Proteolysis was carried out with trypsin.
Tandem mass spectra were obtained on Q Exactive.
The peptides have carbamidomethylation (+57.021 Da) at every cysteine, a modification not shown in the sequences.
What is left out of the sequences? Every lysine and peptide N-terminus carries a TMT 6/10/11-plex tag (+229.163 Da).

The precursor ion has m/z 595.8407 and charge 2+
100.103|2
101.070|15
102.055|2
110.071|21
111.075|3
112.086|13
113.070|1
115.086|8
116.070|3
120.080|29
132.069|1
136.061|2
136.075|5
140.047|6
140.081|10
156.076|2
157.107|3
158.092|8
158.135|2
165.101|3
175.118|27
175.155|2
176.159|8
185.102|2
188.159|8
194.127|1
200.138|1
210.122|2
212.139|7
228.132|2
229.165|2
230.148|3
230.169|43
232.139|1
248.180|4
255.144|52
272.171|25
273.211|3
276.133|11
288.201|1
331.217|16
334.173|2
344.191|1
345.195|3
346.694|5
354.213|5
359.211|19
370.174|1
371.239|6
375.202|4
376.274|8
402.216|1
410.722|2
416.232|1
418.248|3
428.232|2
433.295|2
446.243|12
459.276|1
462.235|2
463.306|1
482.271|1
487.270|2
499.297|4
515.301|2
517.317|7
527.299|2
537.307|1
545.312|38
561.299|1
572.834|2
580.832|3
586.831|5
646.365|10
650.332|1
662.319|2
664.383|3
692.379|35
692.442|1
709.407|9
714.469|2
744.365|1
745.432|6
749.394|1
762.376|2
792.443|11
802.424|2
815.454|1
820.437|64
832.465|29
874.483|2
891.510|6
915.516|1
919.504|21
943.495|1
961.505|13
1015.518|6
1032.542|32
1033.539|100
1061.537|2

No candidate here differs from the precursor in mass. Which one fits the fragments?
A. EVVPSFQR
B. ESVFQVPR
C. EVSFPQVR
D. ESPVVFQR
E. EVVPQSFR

Answer: B

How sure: 99%
Peak annotations: 820.437 = b5+, 255.144 = y2-NH3+, 230.169 = intact tag, 545.312 = b3+, 692.379 = b4+, 120.080 = immonium F, 832.465 = y7+, 175.118 = y1+, 272.171 = y2+, 919.504 = b6+, 359.211 = b1+, 331.217 = a1+, 101.070 = immonium Q, 112.086 = immonium R-NH3, 446.243 = b2+, 276.133 = internal FQ, 792.443 = a5+, 646.365 = y5+, 158.092 = y1-NH3+, 517.317 = a3+, 891.510 = a6+, 371.239 = y3+, 745.432 = y6+, 354.213 = y3-NH3+, 586.831 = parent-H2O++, 499.297 = y4+, 375.202 = internal VFQ, 664.383 = a4+, 157.107 = y1-H2O+, 418.248 = a2+, 527.299 = b3-H2O+, 802.424 = b5-H2O+, 462.235 = internal SVFQ, 102.055 = immonium E, 228.132 = internal QV, 428.232 = b2-H2O+, 334.173 = internal SVF, 200.138 = internal QV-CO, 482.271 = y4-NH3+